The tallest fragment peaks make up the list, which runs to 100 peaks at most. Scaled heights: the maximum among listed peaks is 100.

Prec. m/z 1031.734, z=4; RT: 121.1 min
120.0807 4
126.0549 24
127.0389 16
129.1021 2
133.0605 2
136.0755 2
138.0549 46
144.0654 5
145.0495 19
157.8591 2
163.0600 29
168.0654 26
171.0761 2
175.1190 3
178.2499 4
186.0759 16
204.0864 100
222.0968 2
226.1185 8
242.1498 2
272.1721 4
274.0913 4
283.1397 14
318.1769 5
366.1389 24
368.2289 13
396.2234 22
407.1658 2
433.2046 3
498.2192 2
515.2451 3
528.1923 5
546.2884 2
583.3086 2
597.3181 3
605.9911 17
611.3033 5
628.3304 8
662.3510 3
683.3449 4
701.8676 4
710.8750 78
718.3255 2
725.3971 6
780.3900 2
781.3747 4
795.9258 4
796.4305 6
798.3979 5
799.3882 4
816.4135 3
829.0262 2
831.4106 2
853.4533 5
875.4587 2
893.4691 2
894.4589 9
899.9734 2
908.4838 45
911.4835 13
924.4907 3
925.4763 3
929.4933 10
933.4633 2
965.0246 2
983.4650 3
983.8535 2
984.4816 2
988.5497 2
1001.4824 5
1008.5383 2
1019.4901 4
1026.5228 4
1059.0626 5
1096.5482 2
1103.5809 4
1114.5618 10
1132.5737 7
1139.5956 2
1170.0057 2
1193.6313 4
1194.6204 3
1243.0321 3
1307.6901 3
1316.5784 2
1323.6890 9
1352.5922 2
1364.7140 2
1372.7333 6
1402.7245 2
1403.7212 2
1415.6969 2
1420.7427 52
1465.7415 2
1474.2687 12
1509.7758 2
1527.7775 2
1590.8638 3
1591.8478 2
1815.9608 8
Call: IADTN(+1378.48)ITSIPQGLPPSLTELHLDGNK with an M+1 precursor [90%]
Modifications: an N-glycan of composition HexNAc2Hex6 on N5 | Formula: C172H284N34O81 | Calculated mass: 4121.9149 Da | Share of listed intensity explained: 70% | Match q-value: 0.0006 | Source protein: Decorin (DCN, P07585) | Protein positions: 207-232 | Taxon: Homo sapiens | Stretches of unproven order: I1-N5, P10-Q11, G12-L13, P15-S16, G24-K26
Fragment annotation: [(204.0864, "HexNAc oxonium"), (710.8750, "y13^2"), (1420.7427, "y13"), (138.0549, "HexNAc fragment oxonium"), (908.4838, "y17^2"), (168.0654, "HexNAc-2H2O oxonium"), (366.1389, "HexHexNAc oxonium"), (396.2234, "IPQG internal"), (605.9911, "y17^3"), (186.0759, "HexNAc-H2O oxonium"), (283.1397, "PQG internal"), (911.4835, "b9-18"), (1474.2687, "Y1^2"), (929.4933, "b9"), (1323.6890, "y12"), (226.1185, "PQ internal"), (1815.9608, "y17"), (628.3304, "b6"), (1372.7333, "Y0^2"), (796.4305, "y7"), (528.1923, "Hex2HexNAc oxonium"), (1059.0626, "y20^2"), (144.0654, "HexNAc fragment oxonium"), (318.1769, "y3"), (611.3033, "b6-17"), (798.3979, "b8-18"), (683.3449, "y6"), (1026.5228, "y9"), (701.8676, "y13-18^2"), (799.3882, "b8-17"), (795.9258, "y15^2"), (816.4135, "b8"), (662.3510, "y12^2"), (925.4763, "y8"), (515.2451, "b5"), (1307.6901, "b13-17"), (433.2046, "y4"), (546.2884, "y5"), (1403.7212, "y13-17"), (1139.5956, "y10"), (1402.7245, "y13-18"), (965.0246, "y18^2"), (899.9734, "y17-17^2"), (498.2192, "b5-17"), (1008.5383, "y19^2"), (129.1021, "y1-18")]

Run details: Sample organism: Homo sapiens. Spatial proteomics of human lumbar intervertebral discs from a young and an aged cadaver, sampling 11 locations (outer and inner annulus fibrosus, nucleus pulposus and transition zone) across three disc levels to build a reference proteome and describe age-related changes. Pulverised disc tissue extracted with 4M GuHCl, ethanol precipitated, reduced/alkylated, trypsin/LysC digested, high-pH reversed-phase fractionated into 4 fractions; nanoLC C18 50 cm, Orbitrap Fusion Lumos, positive DDA, HCD, label-free MaxQuant LFQ. Sample conditions: material: intervertebral disc; extract: 4M guanidine hydrochloride extract, tryptic peptides; fraction: high pH reversed-phase fraction 2. The protease here was trypsin. Setup: Orbitrap Fusion Lumos, HCD.